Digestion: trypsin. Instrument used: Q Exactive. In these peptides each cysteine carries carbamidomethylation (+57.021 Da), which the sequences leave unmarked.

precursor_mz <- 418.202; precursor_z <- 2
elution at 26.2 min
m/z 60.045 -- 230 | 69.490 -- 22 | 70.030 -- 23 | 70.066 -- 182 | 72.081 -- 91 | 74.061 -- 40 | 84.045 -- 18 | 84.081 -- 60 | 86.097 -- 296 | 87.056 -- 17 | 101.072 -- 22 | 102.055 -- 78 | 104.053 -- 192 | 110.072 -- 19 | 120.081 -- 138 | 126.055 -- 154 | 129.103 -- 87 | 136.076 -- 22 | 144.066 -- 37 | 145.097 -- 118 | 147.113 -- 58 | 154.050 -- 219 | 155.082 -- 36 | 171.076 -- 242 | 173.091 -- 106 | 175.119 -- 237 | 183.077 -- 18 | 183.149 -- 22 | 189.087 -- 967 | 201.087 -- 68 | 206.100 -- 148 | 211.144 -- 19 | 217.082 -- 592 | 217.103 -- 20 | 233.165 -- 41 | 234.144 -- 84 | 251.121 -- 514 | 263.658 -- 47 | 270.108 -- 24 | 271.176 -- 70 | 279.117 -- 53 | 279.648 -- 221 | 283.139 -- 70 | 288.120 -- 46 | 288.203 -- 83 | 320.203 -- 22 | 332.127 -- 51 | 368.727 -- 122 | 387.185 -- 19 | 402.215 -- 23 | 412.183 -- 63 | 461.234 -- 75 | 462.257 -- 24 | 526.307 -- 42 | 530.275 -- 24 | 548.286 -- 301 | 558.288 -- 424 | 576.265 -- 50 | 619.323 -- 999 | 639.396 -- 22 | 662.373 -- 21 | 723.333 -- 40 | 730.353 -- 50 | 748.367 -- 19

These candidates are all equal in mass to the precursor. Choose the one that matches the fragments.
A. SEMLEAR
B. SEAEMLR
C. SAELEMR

B, peptide SEAEMLR.

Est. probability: 98%
Peak assignments:
mz,ion
619.323,y5
189.087,a2
217.082,b2
548.286,y4
86.097,immonium L/I
175.119,y1
60.045,a1
104.053,immonium M
173.091,int(EA-28)
288.203,y2
102.055,immonium E
271.176,y2-17
201.087,int(EA)
332.127,int(AEM)
730.353,y6-18
288.120,b3
530.275,y4-18
270.108,b3-18
402.215,y3-17
748.367,y6
84.045,immonium E-18
183.077,int(EA-18)